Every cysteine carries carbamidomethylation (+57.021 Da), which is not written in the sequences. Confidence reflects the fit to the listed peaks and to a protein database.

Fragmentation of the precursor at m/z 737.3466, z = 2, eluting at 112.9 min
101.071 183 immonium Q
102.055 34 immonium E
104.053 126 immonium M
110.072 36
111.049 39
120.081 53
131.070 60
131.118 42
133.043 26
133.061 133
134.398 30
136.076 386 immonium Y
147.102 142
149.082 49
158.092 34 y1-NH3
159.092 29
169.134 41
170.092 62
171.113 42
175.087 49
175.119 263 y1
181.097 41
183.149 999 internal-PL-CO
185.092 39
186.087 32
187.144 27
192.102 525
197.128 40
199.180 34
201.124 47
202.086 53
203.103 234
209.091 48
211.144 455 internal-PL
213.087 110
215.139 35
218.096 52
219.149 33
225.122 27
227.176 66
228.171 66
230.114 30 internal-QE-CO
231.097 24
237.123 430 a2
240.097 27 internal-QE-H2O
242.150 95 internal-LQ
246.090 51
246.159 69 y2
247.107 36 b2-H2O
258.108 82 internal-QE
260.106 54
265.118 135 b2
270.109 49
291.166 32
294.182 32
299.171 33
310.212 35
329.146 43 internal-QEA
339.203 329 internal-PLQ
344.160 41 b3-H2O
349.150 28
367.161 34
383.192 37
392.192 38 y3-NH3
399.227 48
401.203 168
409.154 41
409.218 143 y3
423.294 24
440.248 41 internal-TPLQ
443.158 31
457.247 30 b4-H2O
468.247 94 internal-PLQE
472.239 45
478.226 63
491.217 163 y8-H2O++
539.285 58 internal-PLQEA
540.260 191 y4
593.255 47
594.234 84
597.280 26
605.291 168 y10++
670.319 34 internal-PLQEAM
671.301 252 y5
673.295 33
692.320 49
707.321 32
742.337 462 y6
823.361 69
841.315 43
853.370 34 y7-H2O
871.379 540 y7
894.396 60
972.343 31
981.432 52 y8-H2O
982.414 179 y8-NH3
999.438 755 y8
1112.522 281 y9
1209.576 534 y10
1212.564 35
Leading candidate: YTPLQEAMMYAR [99%]
Modified residues: none
Molecular formula: C65H100N16O19S2
Explained intensity: 68%
Protein match: Flagellar associated protein (CHLRE_14g614850v5, A0A2K3CXH6)
Protein positions: 1640-1651
Organism: Chlamydomonas reinhardtii
Observed mass: 1472.679 Da

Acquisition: The origin of the sample is Chlamydomonas reinhardtii. Recorded for this sample: strain: 21gr (CC-1690, mt+); genotype: wild type; material: cilia. The digest was prepared with trypsin. Instrument: Q Exactive HF (fragmentation by HCD).